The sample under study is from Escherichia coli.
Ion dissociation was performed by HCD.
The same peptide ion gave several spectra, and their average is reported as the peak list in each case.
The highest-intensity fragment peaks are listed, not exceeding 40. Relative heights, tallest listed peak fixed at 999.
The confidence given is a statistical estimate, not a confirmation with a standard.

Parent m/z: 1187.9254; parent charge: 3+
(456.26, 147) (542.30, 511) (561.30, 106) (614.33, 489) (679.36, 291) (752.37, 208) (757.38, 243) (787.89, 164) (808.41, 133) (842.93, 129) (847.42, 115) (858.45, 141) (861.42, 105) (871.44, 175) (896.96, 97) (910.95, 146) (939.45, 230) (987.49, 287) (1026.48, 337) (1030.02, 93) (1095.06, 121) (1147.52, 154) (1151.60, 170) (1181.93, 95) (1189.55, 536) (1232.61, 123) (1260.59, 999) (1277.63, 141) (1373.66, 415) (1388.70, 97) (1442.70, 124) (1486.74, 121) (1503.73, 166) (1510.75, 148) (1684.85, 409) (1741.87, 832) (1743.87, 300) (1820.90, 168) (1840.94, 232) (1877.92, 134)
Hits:
1. RAVEGTPFEC(cam)LKDAFVGPTLIAYSMEHPGAAAR (0.99)
Mods: carbamidomethylation on C10
Elemental formula: C158H245N43O47S2
Theoretical neutral mass: 3560.7544 Da
Cleavages seen: 20 of 32
Protein match: Large ribosomal subunit protein uL10 (rplJ, P0A7J3)
Ions assigned: 456.26 is b4 | 542.30 is y6 | 614.33 is b6 | 679.36 is y7 | 752.37 is b13 2+ | 787.89 is b14 2+ | 808.41 is y8 | 842.93 is y16 2+ | 858.45 is b8 | 861.42 is b15 2+ | 871.44 is y17 2+ | 910.95 is b16 2+ | 939.45 is y9 | 987.49 is b9 | 1026.48 is y10 | 1030.02 is y20 2+ | 1095.06 is b20 2+ | 1147.52 is b10 | 1151.60 is b21 2+ | 1181.93 is precursor-H2O 3+ | 1189.55 is y11 | 1373.66 is y13 | 1388.70 is b12 | 1486.74 is y14 | 1503.73 is b13 | 1510.75 is b27 2+ | 1684.85 is y16 | 1741.87 is y17 | 1820.90 is b16 | 1840.94 is y18 | 1877.92 is b17